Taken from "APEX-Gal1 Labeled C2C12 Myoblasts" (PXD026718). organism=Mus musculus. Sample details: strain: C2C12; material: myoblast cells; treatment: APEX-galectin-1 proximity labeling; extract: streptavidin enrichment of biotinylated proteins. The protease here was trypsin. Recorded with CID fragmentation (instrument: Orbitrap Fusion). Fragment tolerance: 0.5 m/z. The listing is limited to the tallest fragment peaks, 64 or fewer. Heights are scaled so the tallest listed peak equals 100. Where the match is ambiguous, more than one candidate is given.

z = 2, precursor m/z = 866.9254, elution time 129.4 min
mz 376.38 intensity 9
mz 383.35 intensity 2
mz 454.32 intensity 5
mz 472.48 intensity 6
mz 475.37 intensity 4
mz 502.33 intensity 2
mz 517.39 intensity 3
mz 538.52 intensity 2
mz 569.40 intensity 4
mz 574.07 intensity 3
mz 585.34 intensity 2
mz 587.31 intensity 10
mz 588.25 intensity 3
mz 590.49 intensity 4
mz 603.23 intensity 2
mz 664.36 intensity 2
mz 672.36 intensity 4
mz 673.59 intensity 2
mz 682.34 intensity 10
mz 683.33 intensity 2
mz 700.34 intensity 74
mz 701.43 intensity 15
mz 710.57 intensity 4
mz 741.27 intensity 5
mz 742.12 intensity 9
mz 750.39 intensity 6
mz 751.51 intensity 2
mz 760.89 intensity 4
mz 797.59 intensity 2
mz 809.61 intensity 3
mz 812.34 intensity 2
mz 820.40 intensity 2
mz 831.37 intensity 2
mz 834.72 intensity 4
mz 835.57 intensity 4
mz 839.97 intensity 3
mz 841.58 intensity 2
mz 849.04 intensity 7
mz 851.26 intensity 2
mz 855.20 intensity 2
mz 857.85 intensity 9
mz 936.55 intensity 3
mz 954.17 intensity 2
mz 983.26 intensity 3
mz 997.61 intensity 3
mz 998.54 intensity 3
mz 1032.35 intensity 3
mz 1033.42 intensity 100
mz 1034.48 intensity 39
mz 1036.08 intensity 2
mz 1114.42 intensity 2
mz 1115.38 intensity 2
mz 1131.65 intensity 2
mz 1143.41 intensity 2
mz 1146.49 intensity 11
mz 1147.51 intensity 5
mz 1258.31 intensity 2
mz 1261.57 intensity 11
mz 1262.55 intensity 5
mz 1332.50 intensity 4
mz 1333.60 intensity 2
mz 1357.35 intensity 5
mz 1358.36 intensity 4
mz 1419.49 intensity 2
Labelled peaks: 376.38 is y1 +K(tmt), 475.37 is y2 +V, 590.49 is y3 +D, 750.39 is y4 +C(cam), 936.55 is y5 +W, 1033.42 is y6 +P, 517.39 is y6++, 1146.49 is y7 +L, 574.07 is y7++, 1261.57 is y8 +D, 710.57 is y10++ +SA, 760.89 is y11++ +T, 809.61 is y12++ +P, 587.31 is b6, 700.34 is b7 +L, 1143.41 is b10 +PWC(cam), 454.32 is b5-H2O, 682.34 is b7-H2O, 672.36 is a7, 857.85 is p-H2O++, 588.25 is b6 M+1, 683.33 is b7-H2O M+1, 701.43 is b7 M+1, 751.51 is y4 M+1, 1034.48 is y6 M+1, 1147.51 is y7 M+1, 1262.55 is y8 M+1
Top hit: DPTSADLPWC(cam)DVK(tmt)
Match confidence: 0.99
Elemental formula: C73[13C]4H118N17[15N]O25S
Precursor error: +1.3 ppm
Matched intensity: 76%
From protein: Retinoic acid early-inducible protein 1-epsilon (Raet1e, Q9CZQ6)
Species: Mus musculus